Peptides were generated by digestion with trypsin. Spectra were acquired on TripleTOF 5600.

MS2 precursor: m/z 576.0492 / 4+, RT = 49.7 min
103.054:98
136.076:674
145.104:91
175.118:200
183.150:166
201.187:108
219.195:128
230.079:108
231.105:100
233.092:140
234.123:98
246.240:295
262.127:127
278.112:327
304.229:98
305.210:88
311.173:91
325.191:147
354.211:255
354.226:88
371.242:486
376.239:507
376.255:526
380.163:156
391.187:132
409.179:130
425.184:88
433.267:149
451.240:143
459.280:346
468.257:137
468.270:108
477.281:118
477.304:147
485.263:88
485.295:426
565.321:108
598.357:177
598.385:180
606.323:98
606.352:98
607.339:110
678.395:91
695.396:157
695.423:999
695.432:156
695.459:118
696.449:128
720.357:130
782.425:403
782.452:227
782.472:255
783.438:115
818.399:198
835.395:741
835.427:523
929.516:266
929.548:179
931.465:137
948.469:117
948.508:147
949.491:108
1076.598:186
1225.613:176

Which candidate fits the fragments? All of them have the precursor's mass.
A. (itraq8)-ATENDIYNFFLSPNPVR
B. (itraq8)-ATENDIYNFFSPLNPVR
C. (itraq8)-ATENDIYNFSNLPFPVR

(itraq8)-ATENDIYNFFSPLNPVR, candidate B. Count the b and y ions that match: 11 for A, 13 for B and 10 for C.

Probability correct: 99%
Assignments:
695.423	y6+
835.395	b5+
136.076	imm(Y)
376.255	b1+
371.242	y3+
459.280	b2-H2O+
929.516	y8+
354.211	y3-NH3+
782.452	y7+
175.118	y1+
818.399	b5-NH3+
1076.598	y9+
598.357	y5+
1225.613	b8+
325.191	internal PLN
477.304	b2+
948.508	b6+
468.257	y4-NH3+
931.465	b6-NH3+
230.079	internal ND
606.352	b3+
678.395	y6-NH3+
311.173	internal NPV
425.184	internal YNF